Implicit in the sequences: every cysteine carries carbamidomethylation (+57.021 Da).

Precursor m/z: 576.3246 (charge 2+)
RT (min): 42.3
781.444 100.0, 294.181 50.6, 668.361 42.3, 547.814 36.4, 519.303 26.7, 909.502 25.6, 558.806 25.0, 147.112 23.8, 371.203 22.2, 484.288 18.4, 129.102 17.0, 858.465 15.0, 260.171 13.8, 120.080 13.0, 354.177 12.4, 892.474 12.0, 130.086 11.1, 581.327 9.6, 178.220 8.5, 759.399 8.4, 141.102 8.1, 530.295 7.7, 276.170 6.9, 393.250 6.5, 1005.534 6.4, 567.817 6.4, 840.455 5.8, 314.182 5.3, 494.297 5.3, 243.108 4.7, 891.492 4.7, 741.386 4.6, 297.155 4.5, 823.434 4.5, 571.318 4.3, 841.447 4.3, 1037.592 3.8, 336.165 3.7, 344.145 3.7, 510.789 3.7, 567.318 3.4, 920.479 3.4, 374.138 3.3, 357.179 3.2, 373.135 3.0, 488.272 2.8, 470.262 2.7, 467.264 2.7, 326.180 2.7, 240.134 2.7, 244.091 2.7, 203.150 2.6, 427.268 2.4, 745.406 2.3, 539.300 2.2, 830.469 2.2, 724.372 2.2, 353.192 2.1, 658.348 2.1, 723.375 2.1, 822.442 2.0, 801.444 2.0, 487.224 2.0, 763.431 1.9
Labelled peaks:
781.444 y7
294.181 y2
668.361 y6
909.502 y8
147.112 y1
371.203 b2
484.288 b3
129.102 y1-H2O
858.465 b7
120.080 F immonium
354.177 b2-NH3
892.474 y8-NH3
130.086 y1-NH3
581.327 y5
759.399 b6
276.170 y2-H2O
393.250 y3
1005.534 b8
840.455 b7-H2O
494.297 y4
891.492 y8-H2O
741.386 b6-H2O
571.318 b4
841.447 b7-NH3
567.318 prec-H2O++
467.264 b3-NH3
830.469 a7
353.192 b2-H2O
658.348 b5
763.431 y7-H2O
ID: K[GG]QLSSTVFK
Match probability: 0.99
Other candidates: none found
Theoretical neutral mass: 1150.6346 Da; Precursor error: +0.0 ppm; Matched intensity: 68%; Cleavages seen: 8 of 8; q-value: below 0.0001; Protein: Fanconi anemia group D2 protein (FANCD2, Q9BXW9); Protein's organism: Homo sapiens; Neutral mass: 1150.635 Da; Order taken from the database: none

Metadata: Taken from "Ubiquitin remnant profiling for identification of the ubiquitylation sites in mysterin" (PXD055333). Source organism: Homo sapiens. Proteins were proteolysed with trypsin. The mass spectrometer used was Orbitrap Fusion Lumos, with HCD as the fragmentation method.